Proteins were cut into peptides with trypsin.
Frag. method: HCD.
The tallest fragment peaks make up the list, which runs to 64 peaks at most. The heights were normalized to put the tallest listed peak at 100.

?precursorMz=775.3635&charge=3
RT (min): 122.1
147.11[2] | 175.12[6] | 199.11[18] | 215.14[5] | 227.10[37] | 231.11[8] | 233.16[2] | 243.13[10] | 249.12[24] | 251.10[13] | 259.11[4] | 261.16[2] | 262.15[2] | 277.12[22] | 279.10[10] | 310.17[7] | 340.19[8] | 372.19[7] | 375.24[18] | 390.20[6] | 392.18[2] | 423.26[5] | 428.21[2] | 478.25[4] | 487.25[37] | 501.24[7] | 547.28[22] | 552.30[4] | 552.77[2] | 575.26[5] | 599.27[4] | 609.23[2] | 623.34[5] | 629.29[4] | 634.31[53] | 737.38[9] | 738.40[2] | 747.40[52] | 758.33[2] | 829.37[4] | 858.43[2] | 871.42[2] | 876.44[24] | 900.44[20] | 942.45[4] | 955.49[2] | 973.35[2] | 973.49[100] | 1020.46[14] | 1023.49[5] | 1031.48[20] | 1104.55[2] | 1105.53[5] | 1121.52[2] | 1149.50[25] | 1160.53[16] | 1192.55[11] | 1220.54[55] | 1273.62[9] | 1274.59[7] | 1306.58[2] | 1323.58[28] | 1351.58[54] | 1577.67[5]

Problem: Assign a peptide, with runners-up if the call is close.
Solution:
* DYLELRDDEAMPEISGDISR 0.99

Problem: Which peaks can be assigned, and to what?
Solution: 175.12 is y1, 199.11 is internal-PE-28, 215.14 is internal-LE-28, 227.10 is internal-PE, 243.13 is internal-LE, 251.10 is a2, 262.15 is y2, 279.10 is b2, 340.19 is internal-PEI, 375.24 is y3, 392.18 is b3, 478.25 is y9-18^2+, 487.25 is y9^2+, 547.28 is y5, 552.77 is y10^2+, 575.26 is b9^2+, 599.27 is internal-PEISGD, 747.40 is y7, 858.43 is y8-18, 876.44 is y8, 955.49 is y9-18, 973.49 is y9, 1020.46 is b8, 1023.49 is y18^2+, 1149.50 is b9, 1192.55 is a10, 1220.54 is b10, 1323.58 is a11, 1351.58 is b11, 1577.67 is b13